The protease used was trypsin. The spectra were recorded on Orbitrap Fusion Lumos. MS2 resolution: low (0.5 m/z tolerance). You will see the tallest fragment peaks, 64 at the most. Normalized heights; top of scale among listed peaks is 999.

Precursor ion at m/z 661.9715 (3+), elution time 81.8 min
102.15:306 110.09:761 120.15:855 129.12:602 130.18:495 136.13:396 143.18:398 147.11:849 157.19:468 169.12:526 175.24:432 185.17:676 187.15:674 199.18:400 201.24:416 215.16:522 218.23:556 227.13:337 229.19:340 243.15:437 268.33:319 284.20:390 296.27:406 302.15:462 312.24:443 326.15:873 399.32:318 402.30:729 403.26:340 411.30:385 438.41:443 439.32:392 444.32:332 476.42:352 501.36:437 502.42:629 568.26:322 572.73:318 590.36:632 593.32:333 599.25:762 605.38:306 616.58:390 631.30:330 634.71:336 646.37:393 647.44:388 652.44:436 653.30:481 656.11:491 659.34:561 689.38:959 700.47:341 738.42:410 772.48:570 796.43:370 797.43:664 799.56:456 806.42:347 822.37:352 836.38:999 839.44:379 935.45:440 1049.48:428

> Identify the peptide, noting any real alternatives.
APVDEFFENVM(ox)VNAEEK
Probability correct: 0.99

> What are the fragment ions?
y1: 147.11
y5: 590.36
y6: 689.38
y7: 836.38
b2: 169.12
b6: 659.34
b7: 806.42
y1-H2O: 129.12
y8 or b8: 935.45
y9 or b9: 1049.48
precursor-H2O(3+): 656.11
F immonium: 120.15

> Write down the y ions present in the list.
y1, y5, y6 and y7.

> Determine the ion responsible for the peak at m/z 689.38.
The peak at m/z 689.38 belongs to y6, i.e. the last 6 residues (VNAEEK), charge 1+.